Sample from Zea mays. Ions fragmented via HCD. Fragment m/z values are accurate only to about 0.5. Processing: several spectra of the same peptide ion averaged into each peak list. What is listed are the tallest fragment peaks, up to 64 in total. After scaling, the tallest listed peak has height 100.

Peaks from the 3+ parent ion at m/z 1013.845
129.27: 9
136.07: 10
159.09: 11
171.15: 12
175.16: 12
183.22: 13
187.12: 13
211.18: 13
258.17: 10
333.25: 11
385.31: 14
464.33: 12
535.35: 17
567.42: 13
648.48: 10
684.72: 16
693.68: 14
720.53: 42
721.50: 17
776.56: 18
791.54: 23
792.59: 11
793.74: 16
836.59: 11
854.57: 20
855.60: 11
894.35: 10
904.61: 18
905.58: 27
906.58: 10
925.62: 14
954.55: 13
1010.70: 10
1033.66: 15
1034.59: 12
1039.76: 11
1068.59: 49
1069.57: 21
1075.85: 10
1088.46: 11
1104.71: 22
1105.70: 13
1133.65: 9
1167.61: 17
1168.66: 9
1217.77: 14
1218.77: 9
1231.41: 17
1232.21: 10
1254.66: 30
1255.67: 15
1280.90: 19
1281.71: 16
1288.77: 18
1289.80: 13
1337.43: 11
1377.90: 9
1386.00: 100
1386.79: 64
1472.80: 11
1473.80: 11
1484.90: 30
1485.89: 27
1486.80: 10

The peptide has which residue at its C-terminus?
Residue: arginine (R).

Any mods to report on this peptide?
Yes. Present: carbamidomethylation on C13.

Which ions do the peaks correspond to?
- 175.16: y1 +R
- 333.25: y3 +GT
- 464.33: y4 +M
- 535.35: y5 +A
- 648.48: y6 +L
- 776.56: y7 +Q
- 905.58: y8 +E
- 1068.59: y9 +Y
- 1167.61: y10 +V
- 1254.66: y11 +S
- 1472.80: y13 +SM
- 1231.41: y21++
- 1280.90: y22++ +V
- 1337.43: y23++ +L
- 1386.00: y24++ +P
- 171.15: b2 +IG
- 836.59: b8
- 720.53: b13++
- 1288.77: b23++
- 136.07: immonium Y
- 906.58: y8 isotope
- 1069.57: y9 isotope
- 1168.66: y10 isotope
- 1255.67: y11 isotope
- 1473.80: y13 isotope

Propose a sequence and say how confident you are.
IGVPLVTRPFAQC(cam)QSMSVYEQLAMGTR
Confidence: confident